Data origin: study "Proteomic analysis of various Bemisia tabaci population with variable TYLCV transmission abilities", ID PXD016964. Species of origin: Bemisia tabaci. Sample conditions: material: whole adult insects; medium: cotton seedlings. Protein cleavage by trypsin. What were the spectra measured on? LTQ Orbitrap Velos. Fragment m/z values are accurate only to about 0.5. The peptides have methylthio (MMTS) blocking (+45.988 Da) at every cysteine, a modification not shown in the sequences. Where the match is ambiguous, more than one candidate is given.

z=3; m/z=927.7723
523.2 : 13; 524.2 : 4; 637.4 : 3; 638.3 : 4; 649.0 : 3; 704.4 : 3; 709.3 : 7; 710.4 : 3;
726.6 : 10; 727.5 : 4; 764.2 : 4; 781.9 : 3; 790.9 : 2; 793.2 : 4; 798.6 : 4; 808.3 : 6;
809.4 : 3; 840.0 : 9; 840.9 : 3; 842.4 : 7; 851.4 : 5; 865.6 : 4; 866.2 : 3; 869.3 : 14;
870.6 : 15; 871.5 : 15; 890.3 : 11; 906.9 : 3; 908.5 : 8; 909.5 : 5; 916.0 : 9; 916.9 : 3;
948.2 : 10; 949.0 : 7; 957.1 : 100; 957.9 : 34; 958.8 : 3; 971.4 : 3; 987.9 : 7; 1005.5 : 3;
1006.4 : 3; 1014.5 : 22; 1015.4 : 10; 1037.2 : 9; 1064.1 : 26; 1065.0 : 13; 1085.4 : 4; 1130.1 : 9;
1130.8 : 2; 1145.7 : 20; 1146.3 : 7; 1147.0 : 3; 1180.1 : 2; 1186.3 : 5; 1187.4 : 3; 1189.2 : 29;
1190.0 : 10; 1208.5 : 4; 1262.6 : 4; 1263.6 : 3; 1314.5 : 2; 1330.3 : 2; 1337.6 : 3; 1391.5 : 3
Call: IGSFSYVDPHGAVHQTNYVADGAGYR
Probability correct: 0.99
Not ruled out: none
Modified residues: none
Molecular formula: C124H177N35O39
Calculated mass: 2780.2943 Da
Precursor mass error: +0.3 ppm
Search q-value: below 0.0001
Source protein: Cuticle protein (BEMITA_LOCUS7660, A0A9P0F4L8)
Residues: 113-138
Protein's organism: Bemisia tabaci
Neutral mass: 2780.295 Da
Residues the ladder does not order: G2-S3, Y6-V7, H10-V13, T16-N17, A20-D21, G22-R26
Fragment assignments:
523.2 y5
524.2 y5 M+1
637.4 b6-H2O
709.3 y7
710.4 y7 M+1
726.6 y13²⁺
798.6 b15²⁺
808.3 y8
809.4 y8 M+1
840.0 y16²⁺ or b16-H2O²⁺
851.4 b8-H2O
869.3 b8
890.3 y25³⁺
908.5 y17²⁺
948.2 y18-H2O²⁺
957.1 y18²⁺
971.4 y9
1014.5 y19²⁺
1037.2 b19²⁺
1130.1 b21²⁺
1145.7 y21²⁺
1189.2 y22²⁺
1262.6 y23²⁺
1314.5 y12